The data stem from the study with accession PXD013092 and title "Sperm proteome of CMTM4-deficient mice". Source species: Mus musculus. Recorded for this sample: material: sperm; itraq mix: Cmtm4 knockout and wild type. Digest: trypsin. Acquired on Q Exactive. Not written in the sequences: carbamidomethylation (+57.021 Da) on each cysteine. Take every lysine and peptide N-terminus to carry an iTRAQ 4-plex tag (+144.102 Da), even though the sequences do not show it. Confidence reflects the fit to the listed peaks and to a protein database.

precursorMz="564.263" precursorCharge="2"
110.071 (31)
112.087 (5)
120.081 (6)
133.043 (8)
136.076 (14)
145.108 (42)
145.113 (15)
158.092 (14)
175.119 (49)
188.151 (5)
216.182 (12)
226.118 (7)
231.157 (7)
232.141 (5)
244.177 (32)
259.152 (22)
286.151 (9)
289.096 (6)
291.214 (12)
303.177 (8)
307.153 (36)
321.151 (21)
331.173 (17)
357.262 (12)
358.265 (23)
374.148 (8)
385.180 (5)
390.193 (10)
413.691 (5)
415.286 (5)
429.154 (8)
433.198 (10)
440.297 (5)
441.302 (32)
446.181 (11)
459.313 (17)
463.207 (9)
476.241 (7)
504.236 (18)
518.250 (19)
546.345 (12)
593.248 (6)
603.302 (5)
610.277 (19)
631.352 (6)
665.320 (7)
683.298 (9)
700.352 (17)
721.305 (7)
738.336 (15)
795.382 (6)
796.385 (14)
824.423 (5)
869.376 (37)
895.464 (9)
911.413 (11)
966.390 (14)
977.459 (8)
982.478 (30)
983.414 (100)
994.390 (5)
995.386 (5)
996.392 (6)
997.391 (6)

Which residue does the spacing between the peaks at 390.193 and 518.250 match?
Gap 128.057: glutamine (Q), residue mass 128.059.

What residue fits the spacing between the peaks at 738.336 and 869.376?
Here the gap is 131.040, a match for methionine (M) with its residue mass of 131.040.

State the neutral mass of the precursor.
The neutral mass is 1126.511 Da, from (m/z − 1.00728) × 2.

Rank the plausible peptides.
NMQFCQR
P(correct): 0.99
Close rivals: n/a

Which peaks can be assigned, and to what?
112.087  imm. R-NH3
120.081  imm. F
133.043  imm. C(cam)
145.108  whole tag
158.092  y1-NH3
175.119  y1
231.157  a1
259.152  b1
286.151  y2-NH3
303.177  y2
390.193  b2
446.181  y3-NH3
463.207  y3
518.250  b3
593.248  y4-NH3
610.277  y4
665.320  b4
721.305  y5-NH3
738.336  y5
869.376  y6

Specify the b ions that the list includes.
b1, b2, b3 and b4.